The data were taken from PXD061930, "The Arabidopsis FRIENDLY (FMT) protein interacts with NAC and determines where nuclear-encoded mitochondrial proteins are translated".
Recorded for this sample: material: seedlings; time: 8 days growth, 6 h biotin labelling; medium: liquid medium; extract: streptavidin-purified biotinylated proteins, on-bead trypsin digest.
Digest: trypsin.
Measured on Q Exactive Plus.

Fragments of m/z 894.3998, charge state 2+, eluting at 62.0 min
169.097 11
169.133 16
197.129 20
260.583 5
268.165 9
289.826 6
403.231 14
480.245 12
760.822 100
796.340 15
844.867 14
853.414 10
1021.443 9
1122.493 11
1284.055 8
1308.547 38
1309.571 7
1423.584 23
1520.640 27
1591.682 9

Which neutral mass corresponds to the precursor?
M = (m/z − 1.00728) × 2 = 1786.785 Da.

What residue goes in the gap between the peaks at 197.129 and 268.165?
The distance between the peaks is 71.036, which fits the residue mass of alanine (A), 71.037.

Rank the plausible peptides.
VPAPN[+0.9840]GETAEESSDVER
Confidence: firm, 99%

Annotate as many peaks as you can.
169.10 -> int(PA); 169.13 -> a2+; 197.13 -> b2+; 268.17 -> b3+; 403.23 -> y3+; 480.25 -> b5+; 760.82 -> y14++; 796.34 -> y15++; 844.87 -> y16++; 1021.44 -> y9+; 1122.49 -> y10+; 1308.55 -> y12+; 1423.58 -> y13+; 1520.64 -> y14+; 1591.68 -> y15+

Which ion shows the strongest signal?
m/z: 760.822 | Ion: y14++ | Description: the last 14 residues (PNGETAEESSDVER), charge 2+